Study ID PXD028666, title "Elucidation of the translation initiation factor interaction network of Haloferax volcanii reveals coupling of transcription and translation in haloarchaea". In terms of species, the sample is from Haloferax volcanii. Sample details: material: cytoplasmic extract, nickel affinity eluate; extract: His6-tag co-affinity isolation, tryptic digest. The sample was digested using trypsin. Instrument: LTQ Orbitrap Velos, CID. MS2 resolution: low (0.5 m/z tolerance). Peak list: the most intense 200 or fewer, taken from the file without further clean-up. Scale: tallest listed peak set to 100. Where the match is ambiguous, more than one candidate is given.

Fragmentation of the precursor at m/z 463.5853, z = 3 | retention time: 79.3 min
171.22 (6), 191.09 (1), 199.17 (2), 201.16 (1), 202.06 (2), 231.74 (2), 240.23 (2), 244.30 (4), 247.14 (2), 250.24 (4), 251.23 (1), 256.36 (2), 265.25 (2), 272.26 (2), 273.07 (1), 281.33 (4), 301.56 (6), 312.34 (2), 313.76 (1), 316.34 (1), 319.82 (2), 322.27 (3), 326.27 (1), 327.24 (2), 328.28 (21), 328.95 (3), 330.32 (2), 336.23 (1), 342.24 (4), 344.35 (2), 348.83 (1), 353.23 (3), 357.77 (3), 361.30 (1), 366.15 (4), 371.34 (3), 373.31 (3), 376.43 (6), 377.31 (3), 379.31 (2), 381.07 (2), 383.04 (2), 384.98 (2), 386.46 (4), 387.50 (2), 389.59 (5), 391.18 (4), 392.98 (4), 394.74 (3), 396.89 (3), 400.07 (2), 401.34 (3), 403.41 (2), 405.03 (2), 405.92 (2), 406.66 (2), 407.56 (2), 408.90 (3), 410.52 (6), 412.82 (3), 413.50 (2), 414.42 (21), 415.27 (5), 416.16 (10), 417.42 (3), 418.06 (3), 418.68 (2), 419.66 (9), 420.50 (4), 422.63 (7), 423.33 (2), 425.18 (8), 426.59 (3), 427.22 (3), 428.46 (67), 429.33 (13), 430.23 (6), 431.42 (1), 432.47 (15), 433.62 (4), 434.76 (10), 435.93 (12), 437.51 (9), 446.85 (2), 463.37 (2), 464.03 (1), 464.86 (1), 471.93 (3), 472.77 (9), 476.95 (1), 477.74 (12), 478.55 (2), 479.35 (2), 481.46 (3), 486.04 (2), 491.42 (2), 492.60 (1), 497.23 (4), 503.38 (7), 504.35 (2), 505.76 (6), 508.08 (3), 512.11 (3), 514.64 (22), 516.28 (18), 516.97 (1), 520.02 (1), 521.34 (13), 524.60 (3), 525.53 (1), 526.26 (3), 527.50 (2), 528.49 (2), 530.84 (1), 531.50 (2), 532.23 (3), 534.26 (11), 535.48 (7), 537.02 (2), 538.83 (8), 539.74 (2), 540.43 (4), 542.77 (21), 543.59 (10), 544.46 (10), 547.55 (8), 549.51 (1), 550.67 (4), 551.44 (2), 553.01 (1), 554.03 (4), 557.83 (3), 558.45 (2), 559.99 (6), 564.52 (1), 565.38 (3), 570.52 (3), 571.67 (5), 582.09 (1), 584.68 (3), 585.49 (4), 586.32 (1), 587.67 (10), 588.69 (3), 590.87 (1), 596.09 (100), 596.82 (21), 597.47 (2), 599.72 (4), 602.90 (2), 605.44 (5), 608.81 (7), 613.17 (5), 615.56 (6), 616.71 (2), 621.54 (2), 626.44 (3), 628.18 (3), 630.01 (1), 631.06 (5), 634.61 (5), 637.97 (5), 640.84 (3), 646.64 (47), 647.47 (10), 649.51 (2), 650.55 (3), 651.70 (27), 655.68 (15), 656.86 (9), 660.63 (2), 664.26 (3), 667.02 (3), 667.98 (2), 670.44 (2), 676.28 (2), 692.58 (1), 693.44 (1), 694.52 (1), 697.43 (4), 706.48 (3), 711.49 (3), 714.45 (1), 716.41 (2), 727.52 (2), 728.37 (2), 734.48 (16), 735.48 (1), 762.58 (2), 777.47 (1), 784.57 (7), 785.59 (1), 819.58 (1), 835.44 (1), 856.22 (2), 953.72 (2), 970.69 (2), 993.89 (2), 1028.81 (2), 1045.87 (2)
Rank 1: PTYGDAELKLGPK, firm, 99%
Molecular formula: C63H101N15O20 | Calculated mass: 1387.7347 Da | Mass error: -0.5 ppm | Explained intensity: 39% | Bonds covered: 9 of 12 | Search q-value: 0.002 | Stretches of unproven order: G4-D5, L10-G11, P12-K13
Marked peaks: {"244.30": "y2", "328.28": "y6^2", "414.42": "y4", "415.27": "y4+i", "419.66": "y8-H2O^2 or b4", "428.46": "y8^2", "514.64": "y10^2", "516.28": "b5-H2O", "534.26": "b5", "542.77": "y5", "543.59": "y5+i", "596.09": "y11^2", "605.44": "b6", "646.64": "y12^2", "655.68": "y6", "656.86": "y6+i", "734.48": "b7", "735.48": "b7+i", "784.57": "y7", "785.59": "y7+i"}